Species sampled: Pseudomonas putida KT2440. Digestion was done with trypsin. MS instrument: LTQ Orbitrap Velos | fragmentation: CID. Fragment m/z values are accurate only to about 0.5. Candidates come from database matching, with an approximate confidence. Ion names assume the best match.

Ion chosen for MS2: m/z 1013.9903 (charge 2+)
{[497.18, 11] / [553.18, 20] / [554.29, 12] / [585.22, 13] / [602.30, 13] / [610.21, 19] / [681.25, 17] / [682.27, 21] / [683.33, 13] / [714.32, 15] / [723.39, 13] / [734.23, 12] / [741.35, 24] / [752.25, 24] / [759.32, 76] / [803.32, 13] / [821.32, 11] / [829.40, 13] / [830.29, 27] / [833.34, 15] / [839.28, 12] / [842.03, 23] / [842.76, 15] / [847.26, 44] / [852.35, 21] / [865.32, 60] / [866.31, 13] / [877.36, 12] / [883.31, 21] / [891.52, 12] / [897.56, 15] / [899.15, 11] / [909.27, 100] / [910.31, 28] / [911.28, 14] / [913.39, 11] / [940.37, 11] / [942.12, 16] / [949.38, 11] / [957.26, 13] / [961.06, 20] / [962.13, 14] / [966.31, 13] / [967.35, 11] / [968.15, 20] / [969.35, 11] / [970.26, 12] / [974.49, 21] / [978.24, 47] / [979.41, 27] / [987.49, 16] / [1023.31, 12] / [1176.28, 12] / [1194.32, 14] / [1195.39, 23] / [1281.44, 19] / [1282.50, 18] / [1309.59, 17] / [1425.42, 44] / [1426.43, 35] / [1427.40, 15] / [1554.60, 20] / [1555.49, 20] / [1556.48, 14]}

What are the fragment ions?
[(553.18, "y4"), (682.27, "y5 +E"), (852.35, "y7 +GI"), (909.27, "y8 +G"), (1281.44, "y11 +SWV"), (1425.42, "y13 +GS"), (1554.60, "y14 +E"), (842.03, "y15++ +K"), (585.22, "b5-NH3"), (910.31, "y8 13C"), (1282.50, "y11 13C"), (1426.43, "y13 13C"), (1555.49, "y14 13C")]

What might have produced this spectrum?
NTEKEGSSWVGGIEKYSR
Confidence: 99%
Lower-ranked matches: none in contention